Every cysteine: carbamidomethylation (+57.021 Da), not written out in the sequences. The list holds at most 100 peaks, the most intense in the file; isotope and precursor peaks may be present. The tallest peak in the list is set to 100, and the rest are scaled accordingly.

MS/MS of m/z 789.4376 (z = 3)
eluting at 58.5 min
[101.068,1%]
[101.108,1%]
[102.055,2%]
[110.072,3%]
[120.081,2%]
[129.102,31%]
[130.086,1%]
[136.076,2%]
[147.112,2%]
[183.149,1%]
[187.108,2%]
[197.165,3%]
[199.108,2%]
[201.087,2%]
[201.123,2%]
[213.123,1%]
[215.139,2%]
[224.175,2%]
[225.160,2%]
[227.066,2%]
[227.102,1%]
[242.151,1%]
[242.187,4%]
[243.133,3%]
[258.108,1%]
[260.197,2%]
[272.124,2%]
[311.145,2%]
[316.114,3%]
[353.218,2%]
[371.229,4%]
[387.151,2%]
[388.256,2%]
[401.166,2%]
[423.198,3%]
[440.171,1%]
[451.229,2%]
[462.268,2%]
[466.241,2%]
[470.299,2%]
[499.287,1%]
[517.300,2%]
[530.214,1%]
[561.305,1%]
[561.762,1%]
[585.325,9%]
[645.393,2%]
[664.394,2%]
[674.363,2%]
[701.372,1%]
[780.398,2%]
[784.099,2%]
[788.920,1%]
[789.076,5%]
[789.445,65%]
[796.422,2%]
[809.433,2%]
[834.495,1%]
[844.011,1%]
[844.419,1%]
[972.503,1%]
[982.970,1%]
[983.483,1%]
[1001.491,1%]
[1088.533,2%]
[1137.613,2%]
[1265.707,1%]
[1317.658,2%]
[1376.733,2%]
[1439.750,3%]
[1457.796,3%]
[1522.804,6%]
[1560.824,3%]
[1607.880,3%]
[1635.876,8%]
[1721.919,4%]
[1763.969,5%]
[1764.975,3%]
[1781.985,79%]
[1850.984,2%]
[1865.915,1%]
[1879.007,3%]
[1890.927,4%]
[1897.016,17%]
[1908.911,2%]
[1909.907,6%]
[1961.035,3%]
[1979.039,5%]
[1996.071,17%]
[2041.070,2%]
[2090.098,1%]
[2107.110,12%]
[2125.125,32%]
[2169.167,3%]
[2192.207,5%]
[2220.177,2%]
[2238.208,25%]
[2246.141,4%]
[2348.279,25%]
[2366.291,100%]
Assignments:
- 147.11: y1 +K
- 260.20: y2 +I
- 388.26: y3 +Q
- 517.30: y4 +E
- 645.39: y5 +K
- 1457.80: y12
- 1781.99: y15 +PNI
- 1897.02: y16 +D
- 1996.07: y17 +V
- 2125.13: y18 +E
- 2238.21: y19 +L
- 242.19: b2 +KL
- 371.23: b3 +E
- 470.30: b4 +V
- 585.33: b5 +D
- 796.42: b7 +PN
- 1721.92: b15
- 1979.04: b17 +KE
- 2107.11: b18 +Q
- 2220.18: b19 +I
- 129.10: y1-H2O
- 130.09: y1-NH3
- 499.29: y4-H2O
- 1763.97: y15-H2O
- 1879.01: y16-H2O
- 224.18: b2-H2O
- 225.16: b2-NH3
- 353.22: b3-H2O
- 1961.04: b17-H2O
- 2090.10: b18-NH3
- 101.11: a1
- 2192.21: a19
- 2366.29: precursor
- 215.14: int(LE-CO)
- 242.15: int(IQ)
- 243.13: int(LE)
- 258.11: int(QE)
- 102.06: imm. E
- 1764.98: y15-H2O isotope
Suggested sequence: KLEVDPNIQAVRTQEKEQIK, probability 99%
Calculated mass: 2365.2965 Da
Error: -2.3 ppm
Share of listed intensity explained: 64%
Cleavages seen: 12 of 19
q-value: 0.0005
Source protein: Keratin, type II cytoskeletal 8 (Krt8, P11679)
Protein positions: 83-102
Organism: Mus musculus
Residues whose order the peaks leave open: P6-N7, Q9-E15

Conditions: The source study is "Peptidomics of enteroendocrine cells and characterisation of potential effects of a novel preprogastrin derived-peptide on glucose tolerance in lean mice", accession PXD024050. The biological material was derived from Mus musculus. Was there a digestion step? No, the peptides were measured without protease treatment. Instrument for these spectra: Q Exactive.